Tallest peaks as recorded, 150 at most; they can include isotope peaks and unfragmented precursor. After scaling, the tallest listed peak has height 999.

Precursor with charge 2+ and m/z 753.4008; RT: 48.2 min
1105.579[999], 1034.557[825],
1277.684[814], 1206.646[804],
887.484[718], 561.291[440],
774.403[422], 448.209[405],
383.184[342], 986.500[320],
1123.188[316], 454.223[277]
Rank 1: DLATAFLNVLGN[+0.9840]EK 95%
Chemical formula: C67H108N16O23 | Precursor mass error: +6.5 ppm | Share of listed intensity explained: 85% | Backbone bonds with an ion: 8 of 13 | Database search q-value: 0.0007 | Precursor neutral mass: 1504.787 Da | Stretches of unproven order: D1-L2, N8-V9, G11-K14
Fragment matches:
* 448.209 = y4
* 561.291 = y5
* 774.403 = y7
* 887.484 = y8
* 1034.557 = y9
* 1105.579 = y10
* 1206.646 = y11
* 1277.684 = y12
* 454.223 = b5-H2O

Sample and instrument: This sample is of Arabidopsis thaliana origin. Recorded for this sample: material: rosette leaf, StrepTactin affinity eluate. Digest: trypsin. The peptides were measured on Q Exactive.